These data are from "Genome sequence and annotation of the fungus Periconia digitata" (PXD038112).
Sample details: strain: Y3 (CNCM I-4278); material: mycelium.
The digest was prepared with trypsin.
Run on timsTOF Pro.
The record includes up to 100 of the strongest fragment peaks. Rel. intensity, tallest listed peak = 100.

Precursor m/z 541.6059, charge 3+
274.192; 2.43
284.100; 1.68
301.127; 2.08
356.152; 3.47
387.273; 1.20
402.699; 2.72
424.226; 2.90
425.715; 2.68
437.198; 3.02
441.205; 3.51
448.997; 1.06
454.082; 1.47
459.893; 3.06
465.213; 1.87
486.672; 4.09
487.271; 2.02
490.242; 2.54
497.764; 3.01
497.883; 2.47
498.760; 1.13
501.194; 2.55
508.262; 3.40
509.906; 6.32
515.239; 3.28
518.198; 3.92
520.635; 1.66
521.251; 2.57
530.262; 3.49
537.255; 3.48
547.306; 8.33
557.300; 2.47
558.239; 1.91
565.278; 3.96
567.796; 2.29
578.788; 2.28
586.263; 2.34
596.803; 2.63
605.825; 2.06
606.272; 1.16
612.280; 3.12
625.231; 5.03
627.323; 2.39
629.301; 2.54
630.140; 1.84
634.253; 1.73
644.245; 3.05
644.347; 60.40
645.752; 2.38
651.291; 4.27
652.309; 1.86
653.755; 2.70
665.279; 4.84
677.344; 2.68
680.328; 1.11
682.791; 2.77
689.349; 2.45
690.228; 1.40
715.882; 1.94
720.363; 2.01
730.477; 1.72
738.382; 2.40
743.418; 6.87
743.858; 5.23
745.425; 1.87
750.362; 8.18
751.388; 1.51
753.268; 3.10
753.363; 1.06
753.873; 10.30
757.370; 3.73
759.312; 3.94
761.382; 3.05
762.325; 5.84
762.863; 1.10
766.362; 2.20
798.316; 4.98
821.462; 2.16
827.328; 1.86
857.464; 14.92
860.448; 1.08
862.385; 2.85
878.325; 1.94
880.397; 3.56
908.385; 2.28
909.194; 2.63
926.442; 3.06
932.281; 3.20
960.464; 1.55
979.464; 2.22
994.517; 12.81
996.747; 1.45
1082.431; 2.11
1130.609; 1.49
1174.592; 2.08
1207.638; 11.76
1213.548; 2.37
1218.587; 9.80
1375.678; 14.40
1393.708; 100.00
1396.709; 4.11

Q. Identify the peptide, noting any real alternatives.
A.
- TQWNVHNVPC(+57.02)LVR [high]

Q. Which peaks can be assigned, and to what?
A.
* 274.192 = y(2)
* 301.127 = internal-WN
* 387.273 = y(3)
* 490.242 = b(8)++
* 497.764 = y(8)++
* 530.262 = b(9)-NH3++
* 537.255 = internal-WNVH
* 547.306 = y(4)
* 612.280 = b(5)-NH3
* 627.323 = y(5)-NH3
* 629.301 = b(5)
* 644.347 = y(5)
* 743.418 = y(6)
* 761.382 = y(12)++
* 766.362 = b(6)
* 857.464 = y(7)
* 862.385 = b(7)-H2O
* 880.397 = b(7)
* 979.464 = b(8)
* 994.517 = y(8)
* 1207.638 = y(10)
* 1393.708 = y(11)

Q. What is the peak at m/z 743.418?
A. m/z 743.418 corresponds to y(6), i.e. the last 6 residues (VPCLVR), charge 1+.

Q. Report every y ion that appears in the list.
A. y2, y3, y4, y5, y6, y7, y8, y10, y11 and y12.